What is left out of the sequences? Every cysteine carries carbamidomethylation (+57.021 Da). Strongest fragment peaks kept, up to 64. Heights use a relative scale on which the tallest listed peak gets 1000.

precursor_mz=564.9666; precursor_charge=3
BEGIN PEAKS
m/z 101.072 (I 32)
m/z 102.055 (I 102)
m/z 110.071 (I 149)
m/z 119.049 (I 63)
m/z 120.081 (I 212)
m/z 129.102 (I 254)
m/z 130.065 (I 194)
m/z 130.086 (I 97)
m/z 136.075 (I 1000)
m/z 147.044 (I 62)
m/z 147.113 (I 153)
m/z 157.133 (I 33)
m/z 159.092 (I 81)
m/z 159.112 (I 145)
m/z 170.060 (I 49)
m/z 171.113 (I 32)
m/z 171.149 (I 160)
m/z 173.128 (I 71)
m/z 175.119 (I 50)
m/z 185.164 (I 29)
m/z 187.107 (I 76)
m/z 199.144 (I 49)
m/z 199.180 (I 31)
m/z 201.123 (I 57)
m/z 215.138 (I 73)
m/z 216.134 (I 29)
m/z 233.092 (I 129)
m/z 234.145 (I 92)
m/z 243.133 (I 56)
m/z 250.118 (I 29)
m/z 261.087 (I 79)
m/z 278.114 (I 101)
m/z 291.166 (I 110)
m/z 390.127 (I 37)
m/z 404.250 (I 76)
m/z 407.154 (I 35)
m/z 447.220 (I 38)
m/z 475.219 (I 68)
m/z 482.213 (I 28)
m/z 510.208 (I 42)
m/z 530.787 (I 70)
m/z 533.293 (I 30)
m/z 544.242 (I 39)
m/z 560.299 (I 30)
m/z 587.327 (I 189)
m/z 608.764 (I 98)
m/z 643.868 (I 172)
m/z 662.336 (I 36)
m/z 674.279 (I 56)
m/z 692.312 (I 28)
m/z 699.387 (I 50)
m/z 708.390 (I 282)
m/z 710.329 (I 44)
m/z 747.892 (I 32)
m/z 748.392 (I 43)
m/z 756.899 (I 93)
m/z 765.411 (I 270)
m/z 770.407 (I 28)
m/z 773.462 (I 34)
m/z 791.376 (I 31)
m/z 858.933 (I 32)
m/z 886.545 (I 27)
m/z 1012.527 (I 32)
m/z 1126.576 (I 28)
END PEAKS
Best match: YNQ(+0.98)LLRIEEELGSK [almost certain]
Modified residues: deamidation on Q3 | Elemental formula: C74H121N19O26 | Precursor mass error: +2.9 ppm | Backbone bonds with an ion: 12 of 13 | Organism: Homo sapiens | Measured neutral mass: 1691.878 Da | Order not fixed by the main ion series: R6-I7
Annotated peaks: 147.113 y1, 234.145 y2, 291.166 y3, 404.250 y4, 533.293 y5, 662.336 y6, 791.376 y7, 530.787 y9²⁺, 587.327 y10²⁺, 643.868 y11²⁺, 708.390 y12²⁺, 765.411 y13²⁺, 278.114 b2, 407.154 b3, 129.102 y1-H2O, 130.086 y1-NH3, 216.134 y2-H2O, 699.387 y12-H2O²⁺, 756.899 y13-NH3²⁺, 261.087 b2-NH3, 390.127 b3-NH3, 250.118 a2, 171.113 LG internal, 215.138 Q(+0.98)L-CO internal, 243.133 Q(+0.98)L internal, 102.055 immonium E, 136.075 immonium Y

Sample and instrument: Derived from Homo sapiens. Sample conditions: material: ejaculated spermatozoa. Peptides were produced with trypsin as the protease. Precursor fragmentation: HCD.